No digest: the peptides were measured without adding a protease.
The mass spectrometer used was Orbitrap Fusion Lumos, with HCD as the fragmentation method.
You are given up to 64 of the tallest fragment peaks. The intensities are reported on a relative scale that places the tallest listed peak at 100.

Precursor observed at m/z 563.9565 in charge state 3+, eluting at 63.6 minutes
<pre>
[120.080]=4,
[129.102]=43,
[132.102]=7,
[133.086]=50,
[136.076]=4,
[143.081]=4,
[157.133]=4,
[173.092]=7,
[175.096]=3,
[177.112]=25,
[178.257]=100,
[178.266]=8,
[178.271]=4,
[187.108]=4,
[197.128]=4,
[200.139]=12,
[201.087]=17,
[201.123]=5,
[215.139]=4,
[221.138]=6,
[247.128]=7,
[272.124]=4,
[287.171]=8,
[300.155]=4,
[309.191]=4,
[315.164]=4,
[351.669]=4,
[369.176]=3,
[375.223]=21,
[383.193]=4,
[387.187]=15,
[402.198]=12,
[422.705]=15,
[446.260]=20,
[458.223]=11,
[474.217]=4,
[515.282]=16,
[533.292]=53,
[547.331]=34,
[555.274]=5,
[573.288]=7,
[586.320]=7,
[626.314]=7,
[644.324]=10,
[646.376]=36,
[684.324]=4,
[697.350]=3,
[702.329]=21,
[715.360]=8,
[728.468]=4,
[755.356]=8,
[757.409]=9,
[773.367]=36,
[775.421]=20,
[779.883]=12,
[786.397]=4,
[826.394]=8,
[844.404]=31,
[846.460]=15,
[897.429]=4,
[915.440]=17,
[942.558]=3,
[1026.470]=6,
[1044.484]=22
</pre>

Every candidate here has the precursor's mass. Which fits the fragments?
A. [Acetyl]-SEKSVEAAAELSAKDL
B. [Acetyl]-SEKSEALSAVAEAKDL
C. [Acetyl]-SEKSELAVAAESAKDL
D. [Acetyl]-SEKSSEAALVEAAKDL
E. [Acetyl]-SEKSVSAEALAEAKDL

Candidate A: [Acetyl]-SEKSVEAAAELSAKDL. Matching b and y ions: 20 for A, 7 for B, 8 for C, 7 for D and 8 for E.

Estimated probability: 0.99
Peak assignments: y1 at 132.102 | int. AA at 143.081 | int. EA-CO at 173.092 | int. SV at 187.108 | int. AK at 200.139 | int. EA at 201.087 | int. LS at 201.123 | y2 at 247.128 | int. EAA at 272.124 | int. SAK at 287.171 | int. VEA at 300.155 | int. AKD at 315.164 | b6++ at 351.669 | b3-H2O at 369.176 | y3 at 375.223 | b3 at 387.187 | int. SAKD at 402.198 | b8++ at 422.705 | y4 at 446.260 | b9++ at 458.223 | b4 at 474.217 | y5-H2O at 515.282 | y5 at 533.292 | b5-H2O at 555.274 | b5 at 573.288 | y6 at 646.376 | b6-H2O at 684.324 | b6 at 702.329 | b7-H2O at 755.356 | y7-H2O at 757.409 | b7 at 773.367 | y7 at 775.421 | b15++ at 779.883 | b8-H2O at 826.394 | b8 at 844.404 | y8 at 846.460 | b9-H2O at 897.429 | b9 at 915.440 | b10-H2O at 1026.470 | b10 at 1044.484